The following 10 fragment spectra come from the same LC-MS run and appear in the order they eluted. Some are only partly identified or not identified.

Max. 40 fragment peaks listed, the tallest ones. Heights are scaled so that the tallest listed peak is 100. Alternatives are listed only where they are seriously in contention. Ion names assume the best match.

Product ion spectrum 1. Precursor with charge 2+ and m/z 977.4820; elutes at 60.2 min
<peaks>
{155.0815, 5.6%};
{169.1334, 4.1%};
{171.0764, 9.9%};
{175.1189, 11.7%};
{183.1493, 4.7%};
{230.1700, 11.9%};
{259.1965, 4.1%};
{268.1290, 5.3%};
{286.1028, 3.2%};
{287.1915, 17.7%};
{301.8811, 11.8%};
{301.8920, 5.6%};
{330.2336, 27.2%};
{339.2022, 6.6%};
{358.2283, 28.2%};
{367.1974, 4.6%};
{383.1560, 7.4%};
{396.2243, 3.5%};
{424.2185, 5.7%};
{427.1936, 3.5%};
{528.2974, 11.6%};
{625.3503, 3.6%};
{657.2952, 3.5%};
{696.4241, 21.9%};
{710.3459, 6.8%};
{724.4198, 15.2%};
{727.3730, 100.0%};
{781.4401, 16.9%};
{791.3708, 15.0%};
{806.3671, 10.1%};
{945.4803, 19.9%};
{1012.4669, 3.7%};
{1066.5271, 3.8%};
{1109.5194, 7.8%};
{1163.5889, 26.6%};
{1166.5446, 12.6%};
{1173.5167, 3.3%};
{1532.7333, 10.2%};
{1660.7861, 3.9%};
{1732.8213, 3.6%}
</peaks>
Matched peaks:
175.12 y1
230.17 whole tag
259.20 a1
268.13 int. P[Oxidation]GP
286.10 int. P[Oxidation]GD
287.19 b1
330.23 a2
358.23 b2
367.20 int. P[Oxidation]GPV
383.16 int. PP[Oxidation]GD
424.22 int. P[Oxidation]GPVG
528.30 b4
625.35 b5
696.42 a6
724.42 b6
727.37 y7-CH4SO
781.44 b7
791.37 y7
945.48 parent-CH4SO++
1012.47 y10-CH4SO
1109.52 y11-CH4SO
1163.59 b11
1166.54 y12-CH4SO
1173.52 y11
1532.73 y16-CH4SO
Best match: [TMT6plex]-GAP[Oxidation]GPVGPP[Oxidation]GDP[Oxidation]GLM[Oxidation]GER - outside chance
Precursor neutral mass: 1952.949 Da

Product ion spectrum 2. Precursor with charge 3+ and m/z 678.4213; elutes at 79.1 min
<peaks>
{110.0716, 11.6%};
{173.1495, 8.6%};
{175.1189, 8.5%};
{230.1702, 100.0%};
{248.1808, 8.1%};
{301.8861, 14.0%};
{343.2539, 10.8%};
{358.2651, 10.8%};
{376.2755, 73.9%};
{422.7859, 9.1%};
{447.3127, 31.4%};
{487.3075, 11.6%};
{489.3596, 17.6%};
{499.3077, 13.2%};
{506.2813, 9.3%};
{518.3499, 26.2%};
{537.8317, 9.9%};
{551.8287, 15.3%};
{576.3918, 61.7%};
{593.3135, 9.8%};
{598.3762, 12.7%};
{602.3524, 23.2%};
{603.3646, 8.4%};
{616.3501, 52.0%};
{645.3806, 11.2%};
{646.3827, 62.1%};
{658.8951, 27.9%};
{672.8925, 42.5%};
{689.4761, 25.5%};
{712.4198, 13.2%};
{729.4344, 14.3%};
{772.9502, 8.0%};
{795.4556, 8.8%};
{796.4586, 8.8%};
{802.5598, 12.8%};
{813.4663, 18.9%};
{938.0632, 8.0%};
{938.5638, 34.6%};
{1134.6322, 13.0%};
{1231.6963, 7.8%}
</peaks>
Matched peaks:
230.17 whole tag
358.27 b1
376.28 y1
422.79 b3++
487.31 b4++
489.36 y2
551.83 b5++
576.39 y3
616.35 b6++
672.89 b7++
689.48 y4
729.43 b8++
772.95 b9++
802.56 y5
1231.70 b6
Best match: [TMT6plex]-KK[TMT6plex]EEEELISLK[TMT6plex] - probable; or K[TMT6plex]K[TMT6plex]EEEELISLK[TMT6plex] - outside chance
These differ only in where the modification sits.
Modifications: a TMT 6/10/11-plex tag on the N-terminus, a TMT 6/10/11-plex tag on K2 and a TMT 6/10/11-plex tag on K11
Theoretical neutral mass: 2032.2388 Da
Backbone bonds with an ion: 9 of 10
Precursor neutral mass: 2032.242 Da
Order not fixed by the main ion series: K2-E3

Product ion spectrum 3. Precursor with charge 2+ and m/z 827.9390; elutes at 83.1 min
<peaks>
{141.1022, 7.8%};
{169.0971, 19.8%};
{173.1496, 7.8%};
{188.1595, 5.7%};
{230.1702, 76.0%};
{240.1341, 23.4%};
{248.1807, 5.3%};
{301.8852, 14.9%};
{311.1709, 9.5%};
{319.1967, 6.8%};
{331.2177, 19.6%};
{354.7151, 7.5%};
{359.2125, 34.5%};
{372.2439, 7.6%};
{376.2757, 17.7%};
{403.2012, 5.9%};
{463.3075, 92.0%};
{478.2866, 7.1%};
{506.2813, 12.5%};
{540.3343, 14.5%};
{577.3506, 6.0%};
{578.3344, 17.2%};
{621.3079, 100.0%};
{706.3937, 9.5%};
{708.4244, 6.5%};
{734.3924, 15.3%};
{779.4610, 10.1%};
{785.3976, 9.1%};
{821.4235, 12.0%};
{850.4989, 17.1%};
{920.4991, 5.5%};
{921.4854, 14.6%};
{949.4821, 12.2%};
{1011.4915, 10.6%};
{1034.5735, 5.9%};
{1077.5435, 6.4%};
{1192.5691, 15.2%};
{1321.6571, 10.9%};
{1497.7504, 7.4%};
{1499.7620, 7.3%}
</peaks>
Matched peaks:
230.17 whole tag
331.22 a1
359.21 b1
376.28 y1
463.31 y2
478.29 a2
506.28 b2
578.33 y3
621.31 b3
706.39 y4
734.39 b4
821.42 b5
921.49 y6
949.48 b6
1034.57 y7
1077.54 b7
1192.57 b8
Best match: [TMT6plex]-EFDISQQN[Deamidated]SK[TMT6plex] - secure
Modifications: a TMT 6/10/11-plex tag on the N-terminus, deamidation on N8 and a TMT 6/10/11-plex tag on K10
Theoretical neutral mass: 1653.8616 Da
Backbone bonds with an ion: 9 of 9
Precursor neutral mass: 1653.863 Da
Order not fixed by the main ion series: none

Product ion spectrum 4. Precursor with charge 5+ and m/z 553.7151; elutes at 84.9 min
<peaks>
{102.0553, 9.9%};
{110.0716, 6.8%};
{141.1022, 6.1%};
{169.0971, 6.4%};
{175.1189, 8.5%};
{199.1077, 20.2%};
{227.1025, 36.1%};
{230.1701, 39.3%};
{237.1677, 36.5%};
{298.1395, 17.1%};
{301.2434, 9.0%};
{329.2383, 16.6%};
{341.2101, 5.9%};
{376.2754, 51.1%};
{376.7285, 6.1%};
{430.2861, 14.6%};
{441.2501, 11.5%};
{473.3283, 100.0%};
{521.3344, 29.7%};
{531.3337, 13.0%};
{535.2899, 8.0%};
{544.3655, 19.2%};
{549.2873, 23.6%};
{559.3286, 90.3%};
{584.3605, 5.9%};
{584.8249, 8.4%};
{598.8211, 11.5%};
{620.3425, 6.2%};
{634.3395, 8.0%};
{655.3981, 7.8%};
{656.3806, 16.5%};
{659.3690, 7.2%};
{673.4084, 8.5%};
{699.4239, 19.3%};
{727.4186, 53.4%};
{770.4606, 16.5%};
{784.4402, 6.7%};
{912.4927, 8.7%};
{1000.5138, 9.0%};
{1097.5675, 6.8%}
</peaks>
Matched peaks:
102.06 imm E
141.10 int. PA-CO
169.10 int. PA
199.11 int. EP-CO
227.10 int. EP
230.17 whole tag
237.17 y2++
298.14 int. EPA
301.24 a1
329.24 b1
376.28 y1
376.73 y5-H2O++
430.29 b2
473.33 y2
531.33 a3
544.37 y3
559.33 b3
584.36 int. PEK[TMT6plex]
634.34 y10-H2O++
655.40 y4-H2O
656.38 b4
673.41 y4
699.42 a5
727.42 b5
770.46 y5
784.44 int. PEK[TMT6plex]AE
912.49 b13++
Best match: [TMT6plex]-VTEPAPPEK[TMT6plex]AESEVAPEAPK[TMT6plex] picked at isotope +1 - secure
Modifications: a TMT 6/10/11-plex tag on the N-terminus, a TMT 6/10/11-plex tag on K9 and a TMT 6/10/11-plex tag on K20
Theoretical neutral mass: 2762.5311 Da
Backbone bonds with an ion: 11 of 19
Precursor neutral mass: 2763.539 Da (M+1 peak)
Order not fixed by the main ion series: P6-E13, V14-A15

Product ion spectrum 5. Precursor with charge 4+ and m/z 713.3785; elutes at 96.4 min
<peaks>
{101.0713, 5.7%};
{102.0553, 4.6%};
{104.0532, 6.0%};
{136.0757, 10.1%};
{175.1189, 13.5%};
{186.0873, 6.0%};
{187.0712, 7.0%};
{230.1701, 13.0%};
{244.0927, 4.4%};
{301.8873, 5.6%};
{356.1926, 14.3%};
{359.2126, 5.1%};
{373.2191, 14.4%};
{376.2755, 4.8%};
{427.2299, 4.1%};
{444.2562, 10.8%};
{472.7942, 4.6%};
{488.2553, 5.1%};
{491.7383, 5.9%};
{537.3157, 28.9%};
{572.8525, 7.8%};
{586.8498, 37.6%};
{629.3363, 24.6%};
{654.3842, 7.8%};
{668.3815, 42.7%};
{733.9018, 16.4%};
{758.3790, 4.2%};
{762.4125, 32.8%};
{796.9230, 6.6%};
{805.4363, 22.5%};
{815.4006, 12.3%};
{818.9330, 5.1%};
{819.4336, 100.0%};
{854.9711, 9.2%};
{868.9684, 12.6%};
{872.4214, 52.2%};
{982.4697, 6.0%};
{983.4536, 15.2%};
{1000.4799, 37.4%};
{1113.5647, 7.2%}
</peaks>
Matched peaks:
101.07 imm Q
102.06 imm E
104.05 imm M
136.08 imm Y
175.12 y1
186.09 int. QG
187.07 int. GE
230.17 whole tag
244.09 int. GGE
356.19 y3-NH3
359.21 b1
373.22 y3
427.23 y4-NH3
444.26 y4
472.79 b4++
488.26 b2
491.74 y10-H2O++
537.32 b5++
586.85 b6++
629.34 y6
668.38 b7++
733.90 b8++
758.38 y7
762.41 b9++
815.40 y8
819.43 b10++
868.97 b11++
872.42 y9
982.47 y10-H2O
983.45 y10-NH3
1000.48 y10
1113.56 y11
Best match: [TMT6plex]-EEVK[TMT6plex]EVYMGNVIQGGEGQAPTR picked at isotope +1 - secure
Modifications: a TMT 6/10/11-plex tag on the N-terminus and a TMT 6/10/11-plex tag on K4
Theoretical neutral mass: 2848.4795 Da
Backbone bonds with an ion: 18 of 21
Precursor neutral mass: 2849.485 Da (M+1 peak)
Order not fixed by the main ion series: V3-K4, G17-Q18, P20-T21

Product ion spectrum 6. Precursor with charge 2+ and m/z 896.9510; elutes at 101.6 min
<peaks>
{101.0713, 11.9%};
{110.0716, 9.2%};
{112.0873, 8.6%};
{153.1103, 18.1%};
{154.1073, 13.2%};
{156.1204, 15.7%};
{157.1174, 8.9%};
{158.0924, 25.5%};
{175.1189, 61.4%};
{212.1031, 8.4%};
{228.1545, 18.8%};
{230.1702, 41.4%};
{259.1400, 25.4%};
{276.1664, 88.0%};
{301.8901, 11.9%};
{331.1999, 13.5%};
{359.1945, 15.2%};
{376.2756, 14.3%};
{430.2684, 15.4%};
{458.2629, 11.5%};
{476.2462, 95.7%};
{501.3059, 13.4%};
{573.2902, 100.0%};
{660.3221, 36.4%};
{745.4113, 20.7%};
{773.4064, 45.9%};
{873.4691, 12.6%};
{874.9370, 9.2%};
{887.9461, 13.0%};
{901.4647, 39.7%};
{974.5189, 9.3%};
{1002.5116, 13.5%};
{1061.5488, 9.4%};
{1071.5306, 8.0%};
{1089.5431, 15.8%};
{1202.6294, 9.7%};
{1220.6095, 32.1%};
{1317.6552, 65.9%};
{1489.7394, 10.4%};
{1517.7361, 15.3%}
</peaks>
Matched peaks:
101.07 imm Q
112.09 imm R-NH3
158.09 y1-NH3
175.12 y1
230.17 whole tag
259.14 y2-NH3
276.17 y2
458.26 b2-H2O
476.25 y4
573.29 b3
660.32 b4
745.41 a5
773.41 b5
873.47 a6
887.95 parent-H2O++
901.46 b6
974.52 a7
1002.51 b7
1061.55 a8
1071.53 b8-H2O
1089.54 b8
1202.63 b9
1220.61 y11
1317.66 b10
1489.74 a12
1517.74 b12
Best match: [TMT6plex]-M[Oxidation]VD[Dehydrated]SLQTSLDAETR - favoured
Precursor neutral mass: 1791.887 Da

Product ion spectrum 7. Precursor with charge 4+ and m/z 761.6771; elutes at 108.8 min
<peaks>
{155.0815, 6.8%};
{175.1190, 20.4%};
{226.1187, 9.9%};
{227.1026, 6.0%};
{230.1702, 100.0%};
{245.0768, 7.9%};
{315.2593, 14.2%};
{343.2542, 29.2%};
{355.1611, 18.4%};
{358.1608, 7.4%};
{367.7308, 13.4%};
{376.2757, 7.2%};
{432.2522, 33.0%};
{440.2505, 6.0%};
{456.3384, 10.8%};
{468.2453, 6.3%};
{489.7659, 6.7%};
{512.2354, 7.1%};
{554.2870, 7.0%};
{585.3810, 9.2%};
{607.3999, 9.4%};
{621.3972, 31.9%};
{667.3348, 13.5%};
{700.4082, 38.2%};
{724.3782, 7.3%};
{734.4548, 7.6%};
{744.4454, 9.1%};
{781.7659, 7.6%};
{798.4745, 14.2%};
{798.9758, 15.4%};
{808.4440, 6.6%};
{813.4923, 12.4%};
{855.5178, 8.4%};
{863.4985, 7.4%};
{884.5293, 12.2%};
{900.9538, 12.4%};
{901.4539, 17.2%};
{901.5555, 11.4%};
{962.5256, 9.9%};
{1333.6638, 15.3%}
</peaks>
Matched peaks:
155.08 int. PG
175.12 y1
226.12 int. PGA
227.10 int. PE
230.17 whole tag
245.08 int. ED
315.26 a1
343.25 b1
355.16 int. PGAE
358.16 int. IED
367.73 y4++
432.25 y5++
456.34 b2
468.25 int. PGAEL
489.77 y6++
554.29 y7++
585.38 b3
621.40 b7++
667.33 y9++
700.41 b4
734.45 y4
798.47 b11++
798.98 b11++ 13C
813.49 b5
863.50 y5
884.53 b6
900.95 y14++
901.45 y14++ 13C
1333.66 y9
Best match: [TMT6plex]-LIEDLAK[TMT6plex]PGAELPEEDEAMK[TMT6plex]R picked at isotope +2 - secure
Modifications: a TMT 6/10/11-plex tag on the N-terminus, a TMT 6/10/11-plex tag on K7 and a TMT 6/10/11-plex tag on K20
Theoretical neutral mass: 3040.6723 Da
Backbone bonds with an ion: 14 of 20
Precursor neutral mass: 3042.679 Da (M+2 peak)
Order not fixed by the main ion series: P8-E11, P13-E14, A18-K20

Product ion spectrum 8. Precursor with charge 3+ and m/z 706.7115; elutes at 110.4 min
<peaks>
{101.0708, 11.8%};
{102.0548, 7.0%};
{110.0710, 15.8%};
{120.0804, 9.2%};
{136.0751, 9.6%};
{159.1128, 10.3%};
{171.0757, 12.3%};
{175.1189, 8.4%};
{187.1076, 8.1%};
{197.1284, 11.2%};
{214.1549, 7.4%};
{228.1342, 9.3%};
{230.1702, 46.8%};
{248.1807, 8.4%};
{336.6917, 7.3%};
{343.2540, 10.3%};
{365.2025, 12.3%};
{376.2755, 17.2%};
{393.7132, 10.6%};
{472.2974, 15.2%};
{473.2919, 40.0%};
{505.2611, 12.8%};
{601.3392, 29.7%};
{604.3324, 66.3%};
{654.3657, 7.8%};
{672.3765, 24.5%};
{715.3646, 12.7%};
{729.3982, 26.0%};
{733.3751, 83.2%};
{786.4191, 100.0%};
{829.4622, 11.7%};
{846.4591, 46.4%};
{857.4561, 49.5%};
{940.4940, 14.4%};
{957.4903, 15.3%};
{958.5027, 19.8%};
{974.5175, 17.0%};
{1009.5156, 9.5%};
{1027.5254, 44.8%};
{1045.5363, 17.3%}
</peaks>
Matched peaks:
101.07 imm Q
102.05 imm E
159.11 int. SV-CO
187.11 int. SV
228.13 int. VQ
230.17 whole tag
343.25 b1
376.28 y1
472.30 b2
473.29 y2
601.34 b3
604.33 y3
654.37 b4-H2O
672.38 b4
715.36 y4-H2O
729.40 b5
733.38 y4
786.42 b6
829.46 a7
846.46 y5
857.46 b7
940.49 b8-H2O
957.49 y6-NH3
958.50 b8
974.52 y6
1027.53 b9-H2O
1045.54 b9
Best match: [TMT6plex]-LEEAGGATSVQIEMN[Ammonia-loss]K[TMT6plex] - favoured
Precursor neutral mass: 2117.113 Da

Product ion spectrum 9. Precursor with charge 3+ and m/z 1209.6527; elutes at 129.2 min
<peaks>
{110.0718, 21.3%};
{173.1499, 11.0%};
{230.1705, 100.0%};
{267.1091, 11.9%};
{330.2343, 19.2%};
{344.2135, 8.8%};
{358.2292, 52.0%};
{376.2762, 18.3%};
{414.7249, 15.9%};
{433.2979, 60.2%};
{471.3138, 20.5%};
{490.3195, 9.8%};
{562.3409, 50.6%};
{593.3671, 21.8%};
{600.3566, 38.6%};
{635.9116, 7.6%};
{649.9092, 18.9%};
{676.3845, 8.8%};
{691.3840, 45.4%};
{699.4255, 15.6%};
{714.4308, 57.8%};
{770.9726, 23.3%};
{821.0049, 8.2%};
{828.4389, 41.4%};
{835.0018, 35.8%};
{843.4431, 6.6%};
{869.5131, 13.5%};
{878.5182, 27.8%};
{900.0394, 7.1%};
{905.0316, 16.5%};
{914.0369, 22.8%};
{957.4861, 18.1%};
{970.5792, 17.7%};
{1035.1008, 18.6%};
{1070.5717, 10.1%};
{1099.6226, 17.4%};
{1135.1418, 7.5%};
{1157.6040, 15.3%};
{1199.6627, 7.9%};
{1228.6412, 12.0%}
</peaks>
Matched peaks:
110.07 imm H
230.17 whole tag
267.11 int. EH
330.23 a1
358.23 b1
376.28 y1
414.72 y5++
433.30 y2
471.31 b2
562.34 y3
593.37 b6++
600.36 b3
649.91 b7++
691.38 y4
699.43 b4
714.43 b8++
770.97 b9++
828.44 y5
835.00 b10++
869.51 b11-H2O++
878.52 b11++
905.03 b12-H2O++
914.04 b12++
957.49 y6
970.58 b13++
1035.10 b14++
1070.57 y7
1099.62 b15++
1135.14 b16++
1157.60 y8
1199.66 b17++
1228.64 y9
Best match: [TMT6plex]-QLEVEK[TMT6plex]LELQSALEEAEASLEHEEGK[TMT6plex] picked at isotope +1 - secure
Modifications: a TMT 6/10/11-plex tag on the N-terminus, a TMT 6/10/11-plex tag on K6 and a TMT 6/10/11-plex tag on K26
Theoretical neutral mass: 3624.9343 Da
Backbone bonds with an ion: 24 of 25
Precursor neutral mass: 3625.936 Da (M+1 peak)
Order not fixed by the main ion series: E5-K6

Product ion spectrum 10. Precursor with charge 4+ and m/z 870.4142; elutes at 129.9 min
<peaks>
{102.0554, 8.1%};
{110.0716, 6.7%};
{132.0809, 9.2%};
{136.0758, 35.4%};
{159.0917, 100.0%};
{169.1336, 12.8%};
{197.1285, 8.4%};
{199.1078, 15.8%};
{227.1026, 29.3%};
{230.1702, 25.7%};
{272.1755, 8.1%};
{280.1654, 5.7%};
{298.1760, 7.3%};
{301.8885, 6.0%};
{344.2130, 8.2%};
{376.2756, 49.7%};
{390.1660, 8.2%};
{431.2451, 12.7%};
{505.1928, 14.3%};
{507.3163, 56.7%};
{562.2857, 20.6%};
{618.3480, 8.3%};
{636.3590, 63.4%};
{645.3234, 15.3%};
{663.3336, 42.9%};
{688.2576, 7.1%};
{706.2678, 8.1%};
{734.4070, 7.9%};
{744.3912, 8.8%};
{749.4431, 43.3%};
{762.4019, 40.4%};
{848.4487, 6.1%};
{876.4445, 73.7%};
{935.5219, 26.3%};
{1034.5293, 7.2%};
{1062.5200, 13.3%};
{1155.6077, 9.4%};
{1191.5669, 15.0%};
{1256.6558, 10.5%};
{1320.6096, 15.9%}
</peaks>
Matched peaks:
102.06 imm E
136.08 imm Y
159.09 imm W
169.13 int. PV-CO
197.13 int. PV
199.11 int. EP-CO
227.10 int. EP
230.17 whole tag
280.17 int. PVT-H2O
298.18 int. PVT
344.21 b1
376.28 y1
390.17 int. PEY
431.25 b2
505.19 int. PEYD
507.32 y2
562.29 b3
618.35 y3-H2O
636.36 y3
645.32 b4-H2O
663.33 b4
734.41 a5
744.39 b5-H2O
749.44 y4
762.40 b5
848.45 a6
876.44 b6
935.52 y5
1034.53 a7
1062.52 b7
1155.61 y7
1191.57 b8
1256.66 y8
1320.61 b9
Best match: [TMT6plex]-NSMTVNWEEPEYDGGSPVTGYWLEMK[TMT6plex] picked at isotope +1 - secure
Modifications: a TMT 6/10/11-plex tag on the N-terminus and a TMT 6/10/11-plex tag on K26
Theoretical neutral mass: 3476.6310 Da
Backbone bonds with an ion: 16 of 25
Precursor neutral mass: 3477.628 Da (M+1 peak)
Order not fixed by the main ion series: P10-V18, G20-Y21

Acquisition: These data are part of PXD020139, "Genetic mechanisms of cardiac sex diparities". Sample species: Mus musculus. Recorded for this sample: material: heart; mixed conditions: sexes and strains or genotypes in one TMT set; fraction: 3. The protein sample was treated with trypsin for digestion. Peptides were fragmented with HCD and the spectra were recorded on Q Exactive HF.